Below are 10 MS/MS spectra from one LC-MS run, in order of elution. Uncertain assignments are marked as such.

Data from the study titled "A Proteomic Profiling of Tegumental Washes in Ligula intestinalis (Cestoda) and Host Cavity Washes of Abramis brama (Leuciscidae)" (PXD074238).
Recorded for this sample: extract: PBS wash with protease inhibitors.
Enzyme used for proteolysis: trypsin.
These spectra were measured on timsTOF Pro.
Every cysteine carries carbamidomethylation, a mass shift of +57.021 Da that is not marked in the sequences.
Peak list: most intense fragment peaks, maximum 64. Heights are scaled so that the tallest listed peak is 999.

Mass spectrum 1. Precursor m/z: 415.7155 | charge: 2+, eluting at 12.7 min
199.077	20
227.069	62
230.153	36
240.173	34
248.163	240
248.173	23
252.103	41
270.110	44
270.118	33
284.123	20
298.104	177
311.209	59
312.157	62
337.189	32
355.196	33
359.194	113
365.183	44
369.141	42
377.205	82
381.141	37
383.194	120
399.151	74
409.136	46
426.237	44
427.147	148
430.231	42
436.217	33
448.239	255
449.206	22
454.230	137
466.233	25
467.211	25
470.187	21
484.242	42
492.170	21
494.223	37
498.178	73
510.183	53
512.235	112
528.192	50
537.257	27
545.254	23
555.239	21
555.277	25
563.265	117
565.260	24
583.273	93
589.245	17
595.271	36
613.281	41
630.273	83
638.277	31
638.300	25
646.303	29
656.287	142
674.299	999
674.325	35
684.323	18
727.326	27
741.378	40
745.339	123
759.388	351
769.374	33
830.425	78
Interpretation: ALT(-h2o)DAETK, probability 0.75 or ALTD(-h2o)AETK, probability 0.10
Positional isomers that this scan does not fully resolve.
Ions assigned for the leading candidate:
ion	m/z
y2-H2O	230.153
a3	240.173
y2	248.163
int(T(-h2o)DA)	270.110
int(LT(-h2o)D)	312.157
a4	355.196
y3-H2O	359.194
b4-H2O	365.183
y3	377.205
b4	383.194
int(T(-h2o)DAE)	399.151
a5	426.237
y4-H2O	430.231
b5-H2O	436.217
y4	448.239
b5	454.230
y5-H2O	545.254
a6	555.277
y5	563.265
b6-H2O	565.260
b6	583.273
y6	646.303
b7	684.323
y7-H2O	741.378
y7	759.388
p	830.425

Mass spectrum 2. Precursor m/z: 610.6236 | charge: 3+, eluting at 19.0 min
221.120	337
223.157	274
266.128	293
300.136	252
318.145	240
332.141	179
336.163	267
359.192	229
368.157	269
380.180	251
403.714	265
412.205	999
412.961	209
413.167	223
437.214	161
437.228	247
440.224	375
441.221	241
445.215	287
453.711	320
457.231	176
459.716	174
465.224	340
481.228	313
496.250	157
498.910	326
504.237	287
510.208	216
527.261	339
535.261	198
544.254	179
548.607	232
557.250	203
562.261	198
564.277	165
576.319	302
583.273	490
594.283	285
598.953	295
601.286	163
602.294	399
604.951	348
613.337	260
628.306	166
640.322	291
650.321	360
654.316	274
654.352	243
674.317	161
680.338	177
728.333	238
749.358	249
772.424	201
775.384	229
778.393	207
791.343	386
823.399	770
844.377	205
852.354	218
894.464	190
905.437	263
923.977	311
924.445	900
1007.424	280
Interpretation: TPHQHASFTPETHPDK, probability 0.80
Ions assigned:
ion	m/z
b3	336.163
y3	359.192
int(ETH)	368.157
b7++	380.180
y7++	412.205
b8++	453.711
y4	496.250
b9++	504.237
y9-H2O++	527.261
b10-NH3++	544.254
int(PETHP)	562.261
b5-H2O	583.273
b5	601.286
p-NH3+++	604.951
b6-H2O	654.316
y7	823.399
y8	924.445

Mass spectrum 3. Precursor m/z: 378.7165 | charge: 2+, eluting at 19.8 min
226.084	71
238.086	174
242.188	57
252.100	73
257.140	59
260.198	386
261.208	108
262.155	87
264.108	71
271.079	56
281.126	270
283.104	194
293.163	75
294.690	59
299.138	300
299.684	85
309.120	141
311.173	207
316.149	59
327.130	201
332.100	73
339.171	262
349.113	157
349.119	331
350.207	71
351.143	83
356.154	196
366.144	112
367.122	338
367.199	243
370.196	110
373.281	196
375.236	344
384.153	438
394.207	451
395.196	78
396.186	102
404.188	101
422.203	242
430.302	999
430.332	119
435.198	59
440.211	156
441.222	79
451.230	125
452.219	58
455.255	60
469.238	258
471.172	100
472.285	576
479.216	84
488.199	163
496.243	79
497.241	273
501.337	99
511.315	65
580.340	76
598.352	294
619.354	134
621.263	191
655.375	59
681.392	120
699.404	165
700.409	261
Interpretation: GE(-h2o)SAGLIK, probability 0.55 or GES(-h2o)AGLIK, probability 0.35
Positional isomers that this scan does not fully resolve.
Ions assigned for the leading candidate:
ion	m/z
b3-H2O	238.086
y2-H2O	242.188
y2	260.198
y6++	294.690
a4	299.138
b4-H2O	309.120
b4	327.130
y7++	350.207
b5-H2O	366.144
y3	373.281
b5	384.153
y4	430.302
b6	497.241
y5	501.337
y7-H2O	681.392
y7	699.404

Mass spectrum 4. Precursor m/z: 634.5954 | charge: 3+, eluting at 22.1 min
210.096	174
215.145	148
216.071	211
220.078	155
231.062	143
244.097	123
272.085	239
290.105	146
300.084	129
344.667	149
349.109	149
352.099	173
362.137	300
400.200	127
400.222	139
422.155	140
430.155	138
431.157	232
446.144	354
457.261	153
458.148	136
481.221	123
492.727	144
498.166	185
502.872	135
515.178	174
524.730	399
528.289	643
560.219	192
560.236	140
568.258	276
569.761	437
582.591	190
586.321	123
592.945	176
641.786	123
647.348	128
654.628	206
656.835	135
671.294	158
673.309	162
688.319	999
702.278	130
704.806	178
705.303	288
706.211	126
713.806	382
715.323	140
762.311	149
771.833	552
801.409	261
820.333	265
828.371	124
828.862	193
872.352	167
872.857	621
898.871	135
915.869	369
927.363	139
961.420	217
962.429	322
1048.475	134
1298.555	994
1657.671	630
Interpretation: ASSDDQYSSCLCAN(-nh3)GRK, probability 0.70
Ions assigned:
ion	m/z
int(DD)	231.062
y6++	344.667
b5-H2O	458.148
y8++	481.221
int(YSSC)	498.166
y9++	524.730
y5	528.289
y10++	568.258
y6-NH3	671.294
y6	688.319
y12-H2O++	704.806
y12-NH3++	705.303
y12++	713.806
y13-H2O++	762.311
y7	801.409
y14-NH3++	820.333
y15++	872.352
y16++	915.869
y8	961.420
y9	1048.475
y11	1298.555

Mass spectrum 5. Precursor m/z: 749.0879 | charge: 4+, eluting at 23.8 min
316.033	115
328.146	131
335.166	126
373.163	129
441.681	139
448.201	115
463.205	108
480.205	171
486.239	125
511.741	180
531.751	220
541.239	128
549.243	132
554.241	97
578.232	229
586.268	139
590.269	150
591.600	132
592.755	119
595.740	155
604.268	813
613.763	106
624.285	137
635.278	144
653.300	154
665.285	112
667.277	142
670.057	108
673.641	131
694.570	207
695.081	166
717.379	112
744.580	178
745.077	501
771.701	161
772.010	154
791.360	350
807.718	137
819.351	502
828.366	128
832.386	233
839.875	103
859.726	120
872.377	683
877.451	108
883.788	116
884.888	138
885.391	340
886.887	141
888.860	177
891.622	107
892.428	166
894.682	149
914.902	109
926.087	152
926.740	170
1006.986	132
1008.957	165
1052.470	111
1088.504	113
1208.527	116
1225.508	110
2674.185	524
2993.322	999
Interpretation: SMTPHQHASFTPETHPDKGLESN(deam)QCR, probability 0.80
Ions assigned:
ion	m/z
int(TPE)	328.146
y3	463.205
b9-H2O++	480.205
b5	554.241
y4	578.232
y15+++	590.269
y10++	604.268
y24++++	694.570
p-H2O++++	744.580
a7	791.360
b7	819.351
y22+++	859.726
b8-H2O	872.377
y15++	884.888
b16-NH3++	885.391
y17++	1008.957
y18++	1052.470
b11-NH3	1208.527
y23	2674.185
p	2993.322

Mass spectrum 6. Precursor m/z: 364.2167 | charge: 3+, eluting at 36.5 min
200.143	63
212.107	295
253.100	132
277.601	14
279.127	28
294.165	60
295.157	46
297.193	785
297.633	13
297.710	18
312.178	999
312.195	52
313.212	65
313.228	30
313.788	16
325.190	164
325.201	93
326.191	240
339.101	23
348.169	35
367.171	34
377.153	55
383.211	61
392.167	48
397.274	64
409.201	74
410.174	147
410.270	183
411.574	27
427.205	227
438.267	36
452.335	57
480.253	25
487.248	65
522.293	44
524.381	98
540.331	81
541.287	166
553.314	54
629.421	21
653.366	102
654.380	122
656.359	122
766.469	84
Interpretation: PGGILIIDHR, probability 0.98
Mods: none
Ions assigned:
ion	m/z
b3	212.107
y2-NH3	295.157
a4	297.193
y2	312.178
b4	325.190
y3-H2O	409.201
y3-NH3	410.174
y3	427.205
b5	438.267
y5	653.366
y6	766.469

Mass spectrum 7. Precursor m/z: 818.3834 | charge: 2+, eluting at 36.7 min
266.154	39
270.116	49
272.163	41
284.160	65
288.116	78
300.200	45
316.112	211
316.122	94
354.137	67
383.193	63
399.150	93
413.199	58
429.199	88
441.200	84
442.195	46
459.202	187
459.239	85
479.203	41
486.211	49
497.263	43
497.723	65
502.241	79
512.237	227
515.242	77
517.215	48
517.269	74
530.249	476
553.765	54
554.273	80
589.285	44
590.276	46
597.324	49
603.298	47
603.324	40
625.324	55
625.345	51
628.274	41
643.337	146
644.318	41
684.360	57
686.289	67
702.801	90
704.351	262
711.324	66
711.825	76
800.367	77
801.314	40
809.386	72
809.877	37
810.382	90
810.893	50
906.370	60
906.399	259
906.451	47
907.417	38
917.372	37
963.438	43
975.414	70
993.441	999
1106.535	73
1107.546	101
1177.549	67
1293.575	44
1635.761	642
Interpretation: SLED(me)ALSSDTSGHFR, probability 0.45 or SLE(me)DALSSDTSGHFR, probability 0.35
Positional isomers that this scan does not fully resolve.
Ions assigned for the leading candidate:
ion	m/z
int(ALS)	272.163
b4-H2O	441.200
b4	459.202
y3	459.239
b5-H2O	512.237
b5	530.249
y10++	553.765
y11++	589.285
y5	603.298
b6-H2O	625.324
b6	643.337
y6	704.351
p-H2O++	809.386
p-NH3++	809.877
y8	906.399
y9-H2O	975.414
y9	993.441
y10	1106.535
y10 M+1	1107.546
y11	1177.549
p	1635.761

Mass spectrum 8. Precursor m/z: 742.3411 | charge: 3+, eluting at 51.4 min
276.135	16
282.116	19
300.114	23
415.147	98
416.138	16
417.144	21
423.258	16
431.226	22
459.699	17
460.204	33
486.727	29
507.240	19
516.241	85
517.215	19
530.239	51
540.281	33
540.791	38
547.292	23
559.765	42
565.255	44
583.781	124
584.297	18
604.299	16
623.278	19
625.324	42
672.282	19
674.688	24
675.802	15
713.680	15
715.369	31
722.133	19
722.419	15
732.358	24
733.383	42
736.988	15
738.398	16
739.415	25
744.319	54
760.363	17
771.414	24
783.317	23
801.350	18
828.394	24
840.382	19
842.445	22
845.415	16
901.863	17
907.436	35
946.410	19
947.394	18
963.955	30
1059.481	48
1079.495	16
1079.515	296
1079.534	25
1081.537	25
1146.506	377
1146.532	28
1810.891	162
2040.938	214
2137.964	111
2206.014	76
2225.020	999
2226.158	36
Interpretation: unassigned

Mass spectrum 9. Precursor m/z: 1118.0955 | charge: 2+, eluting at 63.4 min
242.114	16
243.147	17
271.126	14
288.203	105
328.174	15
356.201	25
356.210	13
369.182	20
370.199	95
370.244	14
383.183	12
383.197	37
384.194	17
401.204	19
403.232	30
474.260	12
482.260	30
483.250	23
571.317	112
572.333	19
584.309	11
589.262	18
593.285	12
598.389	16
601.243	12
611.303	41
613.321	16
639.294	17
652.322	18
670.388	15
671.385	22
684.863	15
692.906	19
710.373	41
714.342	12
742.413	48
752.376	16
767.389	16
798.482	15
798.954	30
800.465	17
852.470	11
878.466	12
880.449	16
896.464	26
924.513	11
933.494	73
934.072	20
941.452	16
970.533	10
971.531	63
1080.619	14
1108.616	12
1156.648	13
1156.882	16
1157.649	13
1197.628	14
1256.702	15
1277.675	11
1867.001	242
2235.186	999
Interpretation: (fo)-EIVPGDIVEVSVGDKVPADIR, probability 0.85
Mods: formylation on the N-terminus
Ions assigned:
ion	m/z
b2	271.126
y2	288.203
b3	370.199
y3	403.232
y4	474.260
int(PGDIV)	482.260
y5	571.317
a6	611.303
b6	639.294
y6	670.388
y14++	742.413
b7	752.376
y7	798.482
y15++	798.954
y18-H2O++	924.513
y18++	933.494
y9	970.533
y11	1156.648
y11 M+1	1157.649
p	2235.186

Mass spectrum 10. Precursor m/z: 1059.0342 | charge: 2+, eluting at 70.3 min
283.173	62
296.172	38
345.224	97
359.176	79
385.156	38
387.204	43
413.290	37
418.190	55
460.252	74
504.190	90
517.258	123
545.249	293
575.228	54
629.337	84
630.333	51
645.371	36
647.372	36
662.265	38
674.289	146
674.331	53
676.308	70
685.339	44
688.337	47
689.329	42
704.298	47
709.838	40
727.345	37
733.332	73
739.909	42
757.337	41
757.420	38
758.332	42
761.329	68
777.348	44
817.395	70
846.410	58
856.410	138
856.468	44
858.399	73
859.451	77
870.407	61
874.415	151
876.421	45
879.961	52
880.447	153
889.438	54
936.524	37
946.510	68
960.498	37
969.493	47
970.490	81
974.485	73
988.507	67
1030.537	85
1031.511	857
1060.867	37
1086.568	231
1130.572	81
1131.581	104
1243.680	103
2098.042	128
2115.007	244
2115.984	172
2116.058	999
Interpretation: VAGMWESLLVGDNTALN(deam)GIR, probability 0.98
Mods: deamidation on N17
Ions assigned:
ion	m/z
y3	345.224
b4	359.176
y4	460.252
int(GMWE)	504.190
a5	517.258
b5	545.249
b6	674.289
a7	733.332
b7	761.329
b8-H2O	856.410
y8	859.451
b8	874.415
y16++	879.961
b9-H2O	969.493
y9	974.485
y10	1031.511
b10	1086.568
y11	1130.572
y11 M+1	1131.581
y12	1243.680